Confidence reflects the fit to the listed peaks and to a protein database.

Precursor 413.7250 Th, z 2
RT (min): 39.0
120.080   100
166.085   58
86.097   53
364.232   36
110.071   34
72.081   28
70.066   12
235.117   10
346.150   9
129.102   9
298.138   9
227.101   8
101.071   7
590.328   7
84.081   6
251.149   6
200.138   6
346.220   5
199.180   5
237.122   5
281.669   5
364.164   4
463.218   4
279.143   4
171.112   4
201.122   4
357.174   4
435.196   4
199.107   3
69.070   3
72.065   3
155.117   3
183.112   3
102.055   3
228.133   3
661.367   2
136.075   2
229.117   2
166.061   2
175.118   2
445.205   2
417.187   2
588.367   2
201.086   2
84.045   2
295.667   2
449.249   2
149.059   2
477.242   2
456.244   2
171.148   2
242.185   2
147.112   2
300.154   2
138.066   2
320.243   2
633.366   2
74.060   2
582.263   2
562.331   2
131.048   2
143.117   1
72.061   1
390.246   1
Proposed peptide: IIHPEAF (leaning)
Observed mass: 825.435 Da
Annotation:
120.080   100 Imm-F
166.085   58 y1
86.097   53 Imm-L/I
364.232   36 b3
110.071   34 Imm-H
72.081   28 unassigned
70.066   12 Imm-P
235.117   10 internal HP
346.150   9 unassigned
129.102   9 unassigned
298.138   9 internal PEA
227.101   8 internal PE
101.071   7 unassigned
590.328   7 b5
84.081   6 unassigned
251.149   6 internal IH
200.138   6 unassigned
346.220   5 b3-H2O
199.180   5 a2
237.122   5 y2
281.669   5 unassigned
364.164   4 unassigned
463.218   4 y4
279.143   4 unassigned
171.112   4 unassigned
201.122   4 unassigned
357.174   4 unassigned
435.196   4 internal HPEA
199.107   3 internal PE-CO
69.070   3 unassigned
72.065   3 unassigned
155.117   3 unassigned
183.112   3 unassigned
102.055   3 Imm-E
228.133   3 unassigned
661.367   2 b6
136.075   2 unassigned
229.117   2 unassigned
166.061   2 unassigned
175.118   2 unassigned
445.205   2 y4-H2O
417.187   2 unassigned
588.367   2 unassigned
201.086   2 internal EA
84.045   2 Imm-E-H2O
295.667   2 b5(2+)
449.249   2 unassigned
149.059   2 unassigned
477.242   2 internal IHPE
456.244   2 unassigned
171.148   2 unassigned
242.185   2 unassigned
147.112   2 unassigned
300.154   2 unassigned
138.066   2 unassigned
320.243   2 unassigned
633.366   2 a6
74.060   2 unassigned
582.263   2 y5-H2O
562.331   2 a5
131.048   2 unassigned
143.117   1 unassigned
72.061   1 unassigned
390.246   1 unassigned

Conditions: Source organism: Nitrospira moscoviensis. The sample: run type: fraction series; strain: M-1; genome: NZ_CP011801.1; material: cells; medium: NOB mineral salts medium with nitrite; setting: membrane bioreactor, steady state; extract: soluble protein fraction, high pH reversed-phase fractionated; fraction: high pH fraction 4. Peptides were produced with trypsin as the protease. What were the spectra measured on? Q Exactive.